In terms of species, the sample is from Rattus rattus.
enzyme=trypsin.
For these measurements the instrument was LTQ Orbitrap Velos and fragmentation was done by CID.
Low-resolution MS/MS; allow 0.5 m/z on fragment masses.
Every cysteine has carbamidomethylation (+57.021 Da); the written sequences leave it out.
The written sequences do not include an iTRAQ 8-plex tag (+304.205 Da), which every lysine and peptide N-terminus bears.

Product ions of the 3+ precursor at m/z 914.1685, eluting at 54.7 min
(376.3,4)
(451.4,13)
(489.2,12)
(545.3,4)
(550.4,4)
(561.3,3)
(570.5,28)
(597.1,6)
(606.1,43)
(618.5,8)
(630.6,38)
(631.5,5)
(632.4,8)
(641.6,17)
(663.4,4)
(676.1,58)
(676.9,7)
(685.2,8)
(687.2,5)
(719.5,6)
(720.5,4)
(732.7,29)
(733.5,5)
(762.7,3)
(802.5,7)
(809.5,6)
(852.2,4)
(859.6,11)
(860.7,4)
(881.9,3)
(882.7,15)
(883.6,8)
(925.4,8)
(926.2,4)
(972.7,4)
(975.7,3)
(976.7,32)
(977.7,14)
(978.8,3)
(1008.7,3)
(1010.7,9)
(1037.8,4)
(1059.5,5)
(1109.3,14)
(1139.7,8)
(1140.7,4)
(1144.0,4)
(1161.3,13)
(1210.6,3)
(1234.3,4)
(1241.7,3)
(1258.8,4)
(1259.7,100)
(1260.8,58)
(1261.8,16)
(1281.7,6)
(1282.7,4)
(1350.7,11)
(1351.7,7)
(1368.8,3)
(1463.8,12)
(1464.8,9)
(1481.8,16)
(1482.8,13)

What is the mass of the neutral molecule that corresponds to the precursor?
Evaluating 3 × (m/z − 1.00728) gives 2739.484 Da.

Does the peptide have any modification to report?
No.

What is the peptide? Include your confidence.
AIETYQEAASLPDAPTDLVK (confident)

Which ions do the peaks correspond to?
[(376.3, "b1"), (451.4, "y1"), (550.4, "y2"), (570.5, "b7++"), (606.1, "b8++"), (618.5, "b3"), (630.6, "y9++"), (641.6, "b9++"), (663.4, "y3"), (676.1, "b10-H2O++"), (685.2, "b10++"), (687.2, "y10++"), (719.5, "b4"), (732.7, "b11-H2O++"), (882.7, "b5"), (883.6, "b5 isotope"), (976.7, "y6"), (977.7, "y6 isotope"), (1010.7, "b6"), (1139.7, "b7"), (1140.7, "b7 isotope"), (1210.6, "b8"), (1241.7, "y9-H2O"), (1259.7, "y9"), (1260.8, "y9 isotope"), (1281.7, "b9"), (1282.7, "b9 isotope"), (1350.7, "b10-H2O"), (1351.7, "b10-H2O isotope"), (1368.8, "b10"), (1463.8, "b11-H2O"), (1464.8, "b11-H2O isotope"), (1481.8, "b11"), (1482.8, "b11 isotope")]

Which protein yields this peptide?
Aspartate-beta-hydroxylase (Asph, A0ABK0M848, Rattus norvegicus), residues 395 to 414 (other genes whose proteins hold it: 1).

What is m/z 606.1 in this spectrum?
That peak, m/z 606.1, is b8++: the first 8 residues (AIETYQEA), charge 2+.